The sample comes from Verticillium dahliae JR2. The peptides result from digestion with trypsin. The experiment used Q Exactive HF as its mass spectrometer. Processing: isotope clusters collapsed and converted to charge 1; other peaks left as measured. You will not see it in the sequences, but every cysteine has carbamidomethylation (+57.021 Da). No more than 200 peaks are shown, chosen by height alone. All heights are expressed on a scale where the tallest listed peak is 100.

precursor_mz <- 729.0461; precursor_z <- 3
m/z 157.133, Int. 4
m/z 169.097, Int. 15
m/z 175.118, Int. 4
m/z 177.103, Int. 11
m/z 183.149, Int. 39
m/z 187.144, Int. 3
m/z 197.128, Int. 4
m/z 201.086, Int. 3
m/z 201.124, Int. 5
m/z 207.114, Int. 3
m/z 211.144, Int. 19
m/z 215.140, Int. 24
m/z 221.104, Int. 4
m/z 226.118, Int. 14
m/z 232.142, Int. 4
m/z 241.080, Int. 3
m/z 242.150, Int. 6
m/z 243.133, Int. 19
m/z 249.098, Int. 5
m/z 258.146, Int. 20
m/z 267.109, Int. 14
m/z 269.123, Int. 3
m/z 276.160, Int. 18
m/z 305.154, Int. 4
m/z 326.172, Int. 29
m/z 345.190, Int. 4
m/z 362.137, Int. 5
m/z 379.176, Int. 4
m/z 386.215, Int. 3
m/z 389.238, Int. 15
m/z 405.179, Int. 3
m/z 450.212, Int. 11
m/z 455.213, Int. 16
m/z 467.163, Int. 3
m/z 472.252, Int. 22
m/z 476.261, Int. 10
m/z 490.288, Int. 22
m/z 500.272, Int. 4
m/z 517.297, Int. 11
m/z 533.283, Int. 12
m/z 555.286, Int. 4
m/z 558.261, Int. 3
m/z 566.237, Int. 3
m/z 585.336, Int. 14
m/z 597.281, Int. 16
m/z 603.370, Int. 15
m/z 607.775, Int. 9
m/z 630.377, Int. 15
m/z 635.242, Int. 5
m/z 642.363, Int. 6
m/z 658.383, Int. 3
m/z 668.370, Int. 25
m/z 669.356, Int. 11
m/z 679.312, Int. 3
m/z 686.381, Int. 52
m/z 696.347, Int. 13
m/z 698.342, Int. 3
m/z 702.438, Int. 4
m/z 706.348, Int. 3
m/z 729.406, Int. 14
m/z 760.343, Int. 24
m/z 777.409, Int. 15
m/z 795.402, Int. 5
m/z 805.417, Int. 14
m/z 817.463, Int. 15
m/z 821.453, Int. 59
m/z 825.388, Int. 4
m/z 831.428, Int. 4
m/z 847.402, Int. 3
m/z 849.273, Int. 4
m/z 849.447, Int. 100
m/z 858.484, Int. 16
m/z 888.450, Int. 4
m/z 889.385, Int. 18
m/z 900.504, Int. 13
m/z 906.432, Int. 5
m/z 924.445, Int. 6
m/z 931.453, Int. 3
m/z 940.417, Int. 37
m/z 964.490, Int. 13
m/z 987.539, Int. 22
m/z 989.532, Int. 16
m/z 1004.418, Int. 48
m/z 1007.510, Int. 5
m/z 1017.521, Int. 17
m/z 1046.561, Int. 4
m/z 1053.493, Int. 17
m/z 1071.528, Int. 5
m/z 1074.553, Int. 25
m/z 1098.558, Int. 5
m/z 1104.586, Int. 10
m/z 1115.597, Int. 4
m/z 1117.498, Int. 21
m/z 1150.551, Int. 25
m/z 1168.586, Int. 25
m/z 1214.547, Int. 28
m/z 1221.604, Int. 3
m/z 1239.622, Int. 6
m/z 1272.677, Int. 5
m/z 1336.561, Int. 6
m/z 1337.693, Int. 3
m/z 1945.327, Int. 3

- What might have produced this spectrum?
    VRTDITYPAGFM[+15.9949]DVITIEK (prob. 0.99)

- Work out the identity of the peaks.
  internal PAG at 226.12, y2-H2O at 258.15, y2 at 276.16, internal M[+15.9949]DV at 362.14, y3 at 389.24, b4 at 472.25, y4 at 490.29, b9-H2O²⁺ at 500.27, b5 at 585.34, y5 at 603.37, a6 at 658.38, b6-H2O at 668.37, b6-NH3 at 669.36, b6 at 686.38, y6 at 702.44, y7 at 817.46, a7 at 821.45, b7-H2O at 831.43, b7 at 849.45, y8-CH4SO at 900.50, y16-NH3²⁺ at 906.43, y8 at 964.49, a9 at 989.53, b9 at 1017.52, a10 at 1046.56, b10 at 1074.55, y10-CH4SO at 1104.59, y10 at 1168.59, b11 at 1221.60, y11 at 1239.62, y12-CH4SO at 1272.68

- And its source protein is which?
  Myb-like domain-containing protein (VDGE_02544, A0A444RUF7), residues 602 to 620; number of other genes with the same peptide: 1.